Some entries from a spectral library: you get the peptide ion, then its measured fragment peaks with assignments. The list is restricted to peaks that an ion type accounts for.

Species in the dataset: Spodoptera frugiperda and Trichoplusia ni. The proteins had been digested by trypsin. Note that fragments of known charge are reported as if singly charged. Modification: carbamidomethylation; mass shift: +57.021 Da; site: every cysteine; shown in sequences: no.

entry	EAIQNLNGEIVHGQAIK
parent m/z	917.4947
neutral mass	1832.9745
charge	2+
#peak_mz|Abundance|label
653.373|1000|y6
201.087|948|b2
1165.631|891|y11
516.314|714|y5
1051.589|621|y10
1392.759|565|y13
752.443|491|y7
242.150|411|internal-IQ
243.109|365|internal-QN
1278.717|364|y12
296.160|336|b3-18
356.192|329|internal-IQN
147.113|327|y1
314.169|302|b3
865.525|273|y8
1148.607|258|y11-17
173.092|248|a2
539.247|234|b5-17
651.341|226|b6-18
1375.729|220|y13-17
129.102|211|y1-18
183.076|211|b2-18
1503.791|193|y14-17
257.125|176|internal-GQA
260.197|169|y2
331.234|162|y3
313.187|160|internal-AIQ
394.184|151|internal-HGQA
130.086|147|y1-17
556.272|139|b5
424.218|126|b4-18
1520.820|126|y14
228.134|125|internal-NL
110.072|112|imm(H)
669.357|112|b6
1357.698|110|b13-18
538.262|109|b5-18
323.145|102|internal-HGQ
994.567|100|y9
157.133|87|internal-AI-28
185.128|86|internal-AI
Conf.: 99%

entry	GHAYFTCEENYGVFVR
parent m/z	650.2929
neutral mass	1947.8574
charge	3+
#peak_mz|Abundance|label
136.076|1000|imm(Y)
577.345|885|y5
175.119|563|y1
120.081|484|imm(F)
421.256|385|y3
195.088|358|b2
854.451|348|y7
740.409|335|y6
133.043|324|imm(C(cam))
429.188|207|b4
576.258|202|b5
659.293|185|b6-18
110.072|163|imm(H)
983.494|152|y8
548.264|149|y9-17(2+)
520.325|142|y4
677.304|140|b6
290.081|115|internal-CE
404.229|111|y3-17
274.187|109|y2
262.086|103|internal-TC
219.149|98|internal-VF-28
966.465|94|y8-17
304.165|90|internal-GVF
167.093|89|a2
401.195|79|a4
247.144|74|internal-VF
1112.536|69|y9
158.092|66|y1-17
837.427|53|y7-17
Conf.: 99%

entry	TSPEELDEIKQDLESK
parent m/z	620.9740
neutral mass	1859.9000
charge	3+
#peak_mz|Abundance|label
129.102|1000|y1-18
161.092|716|a2
234.145|561|y2
1672.828|490|y14
147.113|466|y1
227.103|431|internal-PE
199.108|427|internal-PE-28
847.452|409|y7
356.145|385|internal-PEE
189.087|370|b2
719.357|268|y6
130.086|262|y1-17
1204.604|248|y10
1575.777|207|y13
1446.730|205|y12
215.139|186|internal-EL-28
702.335|177|y6-17
243.134|170|internal-EL
960.538|163|y8
476.272|147|y4
584.258|146|internal-PEELD
216.134|145|y2-18
201.124|135|internal-LD-28
591.298|133|y5
1089.583|122|y9
345.178|117|y3-18
1317.691|116|y11
1557.765|115|y13-18
701.344|92|y6-18
245.076|92|internal-DE
259.093|91|internal-EE
358.160|89|internal-ELD
1428.723|85|y12-18
229.118|80|internal-LD
Conf.: 99%